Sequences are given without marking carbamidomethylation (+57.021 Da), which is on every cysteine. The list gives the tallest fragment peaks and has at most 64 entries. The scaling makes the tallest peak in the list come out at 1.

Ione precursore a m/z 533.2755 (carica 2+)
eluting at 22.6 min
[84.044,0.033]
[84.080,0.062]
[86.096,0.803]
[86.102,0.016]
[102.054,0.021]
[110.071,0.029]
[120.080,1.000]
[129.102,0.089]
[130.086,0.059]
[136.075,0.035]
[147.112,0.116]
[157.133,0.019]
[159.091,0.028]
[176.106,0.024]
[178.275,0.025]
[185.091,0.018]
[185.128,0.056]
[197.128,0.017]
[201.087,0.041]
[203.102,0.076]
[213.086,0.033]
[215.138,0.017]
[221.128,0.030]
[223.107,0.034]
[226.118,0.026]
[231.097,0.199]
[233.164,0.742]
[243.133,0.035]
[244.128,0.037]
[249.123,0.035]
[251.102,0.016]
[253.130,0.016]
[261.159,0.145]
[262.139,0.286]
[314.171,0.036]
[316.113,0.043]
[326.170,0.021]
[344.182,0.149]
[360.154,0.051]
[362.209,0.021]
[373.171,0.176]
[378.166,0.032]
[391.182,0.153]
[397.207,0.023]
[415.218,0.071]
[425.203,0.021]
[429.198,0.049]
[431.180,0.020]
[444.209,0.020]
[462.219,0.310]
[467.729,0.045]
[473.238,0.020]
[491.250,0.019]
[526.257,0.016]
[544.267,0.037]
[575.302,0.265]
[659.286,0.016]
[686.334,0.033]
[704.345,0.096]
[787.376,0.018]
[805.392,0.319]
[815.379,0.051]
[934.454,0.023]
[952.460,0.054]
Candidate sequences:
- LFTELAEDK | 99%
Calculated monoisotopic mass: 1064.5390 Da | Backbone bonds with an ion: 8 of 8 | Protein: Heat shock protein HSP 90-alpha (HSP90AA1, P07900) | Species: Homo sapiens | Cleavage: one end was not made by the enzyme | Stretches of unproven order: none
Peak identities:
[84.044,0.033] (imm E-H2O)
[84.080,0.062] (imm K-NH3)
[86.096,0.803] (imm L/I)
[86.102,0.016] (unknown)
[102.054,0.021] (imm E)
[110.071,0.029] (unknown)
[120.080,1.000] (imm F)
[129.102,0.089] (y1-H2O)
[130.086,0.059] (y1-NH3)
[136.075,0.035] (unknown)
[147.112,0.116] (y1)
[157.133,0.019] (LA-CO internal)
[159.091,0.028] (unknown)
[176.106,0.024] (unknown)
[178.275,0.025] (unknown)
[185.091,0.018] (unknown)
[185.128,0.056] (LA internal)
[197.128,0.017] (unknown)
[201.087,0.041] (AE internal)
[203.102,0.076] (TE-CO internal)
[213.086,0.033] (TE-H2O internal)
[215.138,0.017] (EL-CO internal)
[221.128,0.030] (FT-CO internal)
[223.107,0.034] (unknown)
[226.118,0.026] (unknown)
[231.097,0.199] (TE internal)
[233.164,0.742] (a2)
[243.133,0.035] (EL internal)
[244.128,0.037] (y2-H2O)
[249.123,0.035] (FT internal)
[251.102,0.016] (unknown)
[253.130,0.016] (unknown)
[261.159,0.145] (b2)
[262.139,0.286] (y2)
[314.171,0.036] (ELA internal)
[316.113,0.043] (AED internal)
[326.170,0.021] (TEL-H2O internal)
[344.182,0.149] (TEL internal)
[360.154,0.051] (FTE-H2O internal)
[362.209,0.021] (b3)
[373.171,0.176] (y3-H2O)
[378.166,0.032] (FTE internal)
[391.182,0.153] (y3)
[397.207,0.023] (unknown)
[415.218,0.071] (TELA internal)
[425.203,0.021] (unknown)
[429.198,0.049] (LAED internal)
[431.180,0.020] (unknown)
[444.209,0.020] (y4-H2O)
[462.219,0.310] (y4)
[467.729,0.045] (y8-H2O++)
[473.238,0.020] (b4-H2O)
[491.250,0.019] (b4)
[526.257,0.016] (unknown)
[544.267,0.037] (unknown)
[575.302,0.265] (y5)
[659.286,0.016] (unknown)
[686.334,0.033] (y6-H2O)
[704.345,0.096] (y6)
[787.376,0.018] (y7-H2O)
[805.392,0.319] (y7)
[815.379,0.051] (unknown)
[934.454,0.023] (y8-H2O)
[952.460,0.054] (y8)

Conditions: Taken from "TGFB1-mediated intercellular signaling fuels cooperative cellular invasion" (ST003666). Organism of origin: Homo sapiens. The study asks how leader and follower cell subpopulations, isolated from a collectively invading cancer cell population by image-guided selection (SaGA), communicate during cooperative invasion. Conditioned media from the two subpopulations were compared by label-free proteomics to define differences in their secreted proteins. Experimental condition: material: conditioned medium; strain: follower subpopulation. The proteins underwent trypsin digestion. Mass spectrometer Thermo Orbitrap Fusion Lumos Tribrid, fragmentation HCD.